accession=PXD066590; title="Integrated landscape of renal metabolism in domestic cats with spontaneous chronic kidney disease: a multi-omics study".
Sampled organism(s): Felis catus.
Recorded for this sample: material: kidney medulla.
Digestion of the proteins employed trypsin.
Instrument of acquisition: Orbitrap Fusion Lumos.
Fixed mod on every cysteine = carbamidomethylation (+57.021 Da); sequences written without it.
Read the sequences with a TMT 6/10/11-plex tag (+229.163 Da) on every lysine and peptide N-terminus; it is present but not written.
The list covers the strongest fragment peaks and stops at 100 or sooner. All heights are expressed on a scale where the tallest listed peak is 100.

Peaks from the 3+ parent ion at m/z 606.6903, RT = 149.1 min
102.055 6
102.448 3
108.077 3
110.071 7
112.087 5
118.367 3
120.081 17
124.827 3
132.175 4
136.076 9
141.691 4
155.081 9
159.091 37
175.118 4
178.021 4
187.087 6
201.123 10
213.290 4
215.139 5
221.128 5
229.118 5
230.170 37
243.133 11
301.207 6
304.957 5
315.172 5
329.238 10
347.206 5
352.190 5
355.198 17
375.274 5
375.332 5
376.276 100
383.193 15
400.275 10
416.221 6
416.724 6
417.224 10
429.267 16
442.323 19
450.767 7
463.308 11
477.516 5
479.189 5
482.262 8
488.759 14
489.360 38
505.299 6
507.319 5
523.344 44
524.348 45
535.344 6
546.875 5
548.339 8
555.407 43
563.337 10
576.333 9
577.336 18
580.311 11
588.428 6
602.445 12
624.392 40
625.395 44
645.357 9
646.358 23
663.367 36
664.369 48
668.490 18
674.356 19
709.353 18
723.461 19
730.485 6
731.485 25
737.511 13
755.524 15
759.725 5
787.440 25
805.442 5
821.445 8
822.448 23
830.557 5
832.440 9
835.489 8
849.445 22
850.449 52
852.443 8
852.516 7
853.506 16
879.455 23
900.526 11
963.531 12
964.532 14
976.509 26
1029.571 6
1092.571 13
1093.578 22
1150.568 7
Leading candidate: VLLLSSPGLEELYR - 99%
Modified residues: only the fixed ones | Elemental formula: C81[13C]4H141N18[15N]O24 | Calculated mass: 1817.0501 Da | Error: -0.6 ppm | Explained intensity: 20% | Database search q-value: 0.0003 | Species: Felis catus | Order not fixed by the main ion series: G8-L9, E11-Y13
Annotated peaks: 555.407 (b3), 230.170 (whole tag), 976.509 (y8), 879.455 (y7), 442.323 (b2), 668.490 (b4), 709.353 (y5), 755.524 (b5), 488.759 (y8²⁺), 737.511 (b5-H2O), 580.311 (y4), 329.238 (b1), 136.076 (immonium Y), 1150.568 (y10), 102.055 (immonium E), 112.087 (immonium R-NH3), 175.118 (y1)
Looks chimeric with: AQFSWIEVTFK, charge 3, m/z 605.35; its peaks: 376.276 (y1), 429.267 (b2), 523.344 (y2), 576.333 (b3), 624.392 (y3), 663.367 (b4), 723.461 (y4), 849.445 (b5)